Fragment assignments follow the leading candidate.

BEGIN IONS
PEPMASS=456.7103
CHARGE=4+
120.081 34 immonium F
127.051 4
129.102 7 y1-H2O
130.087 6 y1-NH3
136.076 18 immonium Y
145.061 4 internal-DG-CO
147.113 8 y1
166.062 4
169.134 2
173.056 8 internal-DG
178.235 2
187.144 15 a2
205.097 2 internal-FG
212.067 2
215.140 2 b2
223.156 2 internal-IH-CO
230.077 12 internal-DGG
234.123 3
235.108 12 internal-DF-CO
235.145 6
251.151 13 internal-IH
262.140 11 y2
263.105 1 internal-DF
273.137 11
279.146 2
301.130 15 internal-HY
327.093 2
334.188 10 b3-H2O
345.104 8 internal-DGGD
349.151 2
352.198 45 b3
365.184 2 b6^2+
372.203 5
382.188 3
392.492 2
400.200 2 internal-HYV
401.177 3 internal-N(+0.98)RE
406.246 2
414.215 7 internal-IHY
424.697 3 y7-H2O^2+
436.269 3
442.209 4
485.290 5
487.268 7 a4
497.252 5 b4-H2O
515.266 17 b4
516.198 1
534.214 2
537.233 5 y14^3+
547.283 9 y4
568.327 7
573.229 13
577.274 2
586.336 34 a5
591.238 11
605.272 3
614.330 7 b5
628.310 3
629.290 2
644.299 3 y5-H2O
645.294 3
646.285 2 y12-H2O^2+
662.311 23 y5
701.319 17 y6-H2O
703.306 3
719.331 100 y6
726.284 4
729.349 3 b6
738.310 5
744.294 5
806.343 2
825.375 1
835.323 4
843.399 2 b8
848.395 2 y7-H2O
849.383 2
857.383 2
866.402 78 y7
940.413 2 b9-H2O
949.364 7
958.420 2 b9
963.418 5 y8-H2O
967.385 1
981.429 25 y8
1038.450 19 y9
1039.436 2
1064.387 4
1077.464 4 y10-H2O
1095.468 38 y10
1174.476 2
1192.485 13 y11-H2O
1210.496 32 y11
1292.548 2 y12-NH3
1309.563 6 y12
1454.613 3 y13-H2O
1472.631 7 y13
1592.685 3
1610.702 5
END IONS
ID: TIHYVDGGDFGN(+0.98)REDK [98%]
PTMs: deamidation on N12 | Chemical formula: C78H114N22O29 | Explained intensity: 82% | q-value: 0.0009 | Residues whose order the peaks leave open: T1-I2, R13-E14

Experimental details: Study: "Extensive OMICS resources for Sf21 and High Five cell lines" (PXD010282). The study's record names Spodoptera frugiperda and Trichoplusia ni. Experimental condition: strain: High Five; material: cells; extract: tryptic peptides, high pH reversed-phase prefractionated; method: MaxQuant Andromeda peak list, HCD FTMS. Proteolysis: trypsin. Charge deconvolution was applied to those fragments whose charge was readable.